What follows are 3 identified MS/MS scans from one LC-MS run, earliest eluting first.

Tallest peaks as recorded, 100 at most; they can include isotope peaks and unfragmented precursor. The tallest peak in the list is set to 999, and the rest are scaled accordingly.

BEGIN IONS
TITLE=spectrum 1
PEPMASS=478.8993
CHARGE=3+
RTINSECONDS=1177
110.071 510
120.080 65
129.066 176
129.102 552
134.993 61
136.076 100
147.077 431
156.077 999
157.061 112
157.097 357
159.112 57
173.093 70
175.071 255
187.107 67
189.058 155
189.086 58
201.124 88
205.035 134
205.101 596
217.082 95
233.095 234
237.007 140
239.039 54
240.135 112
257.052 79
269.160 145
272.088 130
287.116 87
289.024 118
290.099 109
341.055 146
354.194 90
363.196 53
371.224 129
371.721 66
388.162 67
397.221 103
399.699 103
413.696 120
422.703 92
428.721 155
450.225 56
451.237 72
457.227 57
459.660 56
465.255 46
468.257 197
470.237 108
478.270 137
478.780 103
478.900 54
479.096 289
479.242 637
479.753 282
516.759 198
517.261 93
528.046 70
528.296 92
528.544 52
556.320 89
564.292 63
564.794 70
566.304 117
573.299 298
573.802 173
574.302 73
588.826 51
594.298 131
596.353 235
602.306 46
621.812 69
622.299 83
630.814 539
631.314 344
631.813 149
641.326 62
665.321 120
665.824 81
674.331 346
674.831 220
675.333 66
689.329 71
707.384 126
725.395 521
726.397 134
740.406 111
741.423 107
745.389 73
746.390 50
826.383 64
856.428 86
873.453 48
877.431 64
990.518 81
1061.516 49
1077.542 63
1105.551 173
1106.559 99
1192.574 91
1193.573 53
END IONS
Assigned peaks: 156.077 y1 | 287.116 y2 | 388.162 y3 | 451.237 y7++ | 516.759 y8++ | 573.299 y9++ | 630.814 y10++ | 674.331 y11++ | 175.071 b2 | 290.099 b3 | 564.292 y9-H2O++ | 621.812 y10-H2O++ | 622.299 y10-NH3++ | 665.321 y11-H2O++ | 157.061 b2-H2O | 272.088 b3-H2O | 147.077 a2 | 478.900 precursor+++ | 110.071 imm(H) | 517.261 y8++ isotope | 564.794 y9-H2O++ isotope | 573.802 y9++ isotope | 574.302 y9++ 2nd isotope | 631.314 y10++ isotope | 631.813 y10++ 2nd isotope | 665.824 y11-H2O++ isotope | 674.831 y11++ isotope | 675.333 y11++ 2nd isotope
Candidate: SSDLMRTKQTMH
Match probability: 0.99
Likely also present: TMEKAGAHL/2 at m/z 479.25, with 233.095 b2 | 269.160 y2 | 397.221 y4 | 468.257 y5 | 596.353 y6 | 689.329 b7 | 725.395 y7 | 826.383 b8

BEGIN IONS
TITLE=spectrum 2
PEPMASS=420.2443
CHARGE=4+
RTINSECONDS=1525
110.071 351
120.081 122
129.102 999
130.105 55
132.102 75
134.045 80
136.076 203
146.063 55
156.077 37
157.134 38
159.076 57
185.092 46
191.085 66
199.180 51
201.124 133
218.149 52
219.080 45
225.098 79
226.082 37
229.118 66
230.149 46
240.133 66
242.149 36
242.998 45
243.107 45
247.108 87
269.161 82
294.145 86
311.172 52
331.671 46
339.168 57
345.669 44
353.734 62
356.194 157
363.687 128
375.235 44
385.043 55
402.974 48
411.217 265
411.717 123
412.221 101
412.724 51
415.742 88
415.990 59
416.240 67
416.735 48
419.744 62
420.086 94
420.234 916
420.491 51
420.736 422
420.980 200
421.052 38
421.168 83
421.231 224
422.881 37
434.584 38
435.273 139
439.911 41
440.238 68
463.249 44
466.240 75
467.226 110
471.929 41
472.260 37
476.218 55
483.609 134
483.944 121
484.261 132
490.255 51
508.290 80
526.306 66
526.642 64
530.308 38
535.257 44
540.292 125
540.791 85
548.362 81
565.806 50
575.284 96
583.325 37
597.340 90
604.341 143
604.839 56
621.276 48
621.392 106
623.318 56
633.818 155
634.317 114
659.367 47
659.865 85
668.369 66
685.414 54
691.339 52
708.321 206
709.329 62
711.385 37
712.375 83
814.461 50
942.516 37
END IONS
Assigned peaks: 435.273 y3 | 548.362 y4 | 685.414 y5 | 814.461 y6 | 942.516 y7 | 540.292 y8++ | 604.341 y9++ | 668.369 y10++ | 483.609 y11+++ | 526.306 y12+++ | 230.149 b2 | 565.806 b9++ | 463.249 y7-NH3++ | 659.367 y10-H2O++ | 659.865 y10-NH3++ | 415.742 precursor-H2O++++ | 415.990 precursor-NH3++++ | 110.071 imm(H) | 120.081 imm(F) | 416.240 precursor-NH3++++ isotope | 483.944 y11+++ isotope | 526.642 y12+++ isotope | 540.791 y8++ isotope | 604.839 y9++ isotope
Candidate: TKIQKHQEHILRF
Match probability: 0.99

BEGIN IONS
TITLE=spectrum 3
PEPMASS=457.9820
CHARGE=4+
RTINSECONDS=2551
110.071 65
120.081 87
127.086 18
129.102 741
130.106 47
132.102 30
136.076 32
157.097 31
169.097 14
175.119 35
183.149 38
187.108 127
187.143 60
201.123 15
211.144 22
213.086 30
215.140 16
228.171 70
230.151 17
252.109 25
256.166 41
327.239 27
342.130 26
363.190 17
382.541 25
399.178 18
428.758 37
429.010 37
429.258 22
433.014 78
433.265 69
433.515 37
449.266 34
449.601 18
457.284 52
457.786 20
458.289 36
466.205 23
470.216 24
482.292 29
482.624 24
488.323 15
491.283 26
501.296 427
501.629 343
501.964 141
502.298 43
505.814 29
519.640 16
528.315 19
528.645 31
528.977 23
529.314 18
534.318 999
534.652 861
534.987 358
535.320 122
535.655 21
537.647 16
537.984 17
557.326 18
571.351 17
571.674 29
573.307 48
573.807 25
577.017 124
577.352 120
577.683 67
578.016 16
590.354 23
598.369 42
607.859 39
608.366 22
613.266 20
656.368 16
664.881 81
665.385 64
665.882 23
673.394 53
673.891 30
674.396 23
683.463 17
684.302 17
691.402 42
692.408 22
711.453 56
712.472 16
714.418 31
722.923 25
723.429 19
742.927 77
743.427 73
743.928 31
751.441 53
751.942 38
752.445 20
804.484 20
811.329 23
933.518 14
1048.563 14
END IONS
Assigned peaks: 363.190 y3 | 491.283 y4 | 590.354 y5 | 691.402 y6 | 804.484 y7 | 933.518 y8 | 1048.563 y9 | 573.307 y10++ | 382.541 y10+++ | 466.205 b4 | 673.394 y6-H2O | 187.108 a2 | 110.071 imm(H) | 120.081 imm(F) | 573.807 y10++ isotope | 674.396 y6-H2O isotope | 692.408 y6 isotope
Candidate: DVNHFAPDELTVKTKD
Match probability: 0.90

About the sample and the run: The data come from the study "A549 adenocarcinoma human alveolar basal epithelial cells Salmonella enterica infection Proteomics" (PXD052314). Organisms in this study: Escherichia coli and Homo sapiens. Recorded for this sample: strain: A549; material: cells. Was there a digestion step? No, the peptides were measured without protease treatment. Recorded with HCD fragmentation (instrument: Orbitrap Exploris 480).